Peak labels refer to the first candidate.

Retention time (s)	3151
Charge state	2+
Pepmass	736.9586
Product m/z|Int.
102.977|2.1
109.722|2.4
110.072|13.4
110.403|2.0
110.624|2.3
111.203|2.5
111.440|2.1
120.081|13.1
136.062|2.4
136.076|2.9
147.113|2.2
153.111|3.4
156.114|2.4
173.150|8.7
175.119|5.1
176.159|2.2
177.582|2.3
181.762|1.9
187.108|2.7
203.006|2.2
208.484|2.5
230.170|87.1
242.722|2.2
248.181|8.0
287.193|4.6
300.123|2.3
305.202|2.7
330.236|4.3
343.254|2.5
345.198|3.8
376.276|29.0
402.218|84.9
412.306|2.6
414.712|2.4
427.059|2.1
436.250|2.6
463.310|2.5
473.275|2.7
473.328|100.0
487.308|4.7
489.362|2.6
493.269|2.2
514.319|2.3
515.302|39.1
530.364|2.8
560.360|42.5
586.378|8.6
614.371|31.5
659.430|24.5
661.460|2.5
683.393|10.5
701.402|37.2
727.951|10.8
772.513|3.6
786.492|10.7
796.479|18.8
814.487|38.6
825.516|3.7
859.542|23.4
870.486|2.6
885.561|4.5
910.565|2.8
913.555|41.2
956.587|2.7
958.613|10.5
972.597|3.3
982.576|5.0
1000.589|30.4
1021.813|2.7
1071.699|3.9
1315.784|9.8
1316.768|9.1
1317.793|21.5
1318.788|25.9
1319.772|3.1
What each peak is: 376.276 (y1 +K(tmt)); 473.328 (y2 +P); 560.360 (y3 +S); 659.430 (y4 +V); 772.513 (y5 +L); 859.542 (y6 +S); 958.613 (y7 +V); 1071.699 (y8 +I); 287.193 (b1 +(tmt)-G); 402.218 (b2 +D); 515.302 (b3 +I); 614.371 (b4 +V); 701.402 (b5 +S); 814.487 (b6 +L); 913.555 (b7 +V); 1000.589 (b8 +S); 683.393 (b5-H2O); 796.479 (b6-H2O); 982.576 (b8-H2O); 487.308 (a3); 586.378 (a4); 786.492 (a6); 885.561 (a7); 972.597 (a8); 727.951 (prec-H2O²⁺); 187.108 (VS internal); 230.170 (intact tag)
Leading candidate: (tmt)-GDIVSLVSPK(tmt) - 99%
Error: +0.7 ppm
Bond coverage: 9 of 9
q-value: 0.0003
Source protein: Mitochondrial inner membrane protease subunit (Immp2l, A0ABK0L1N8)
Position in protein: 115-124
Precursor neutral mass: 1471.903 Da
Order not shown by the fragments: none

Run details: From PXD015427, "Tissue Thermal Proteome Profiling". Organism: Rattus norvegicus. Heated tissue or blood lysates processed with modified SP3, trypsin digestion, TMT10 labelling; shotgun LC-MS/MS on Q Exactive and Orbitrap Fusion Lumos. Proteins were proteolysed with trypsin. Fragment ions were generated by HCD.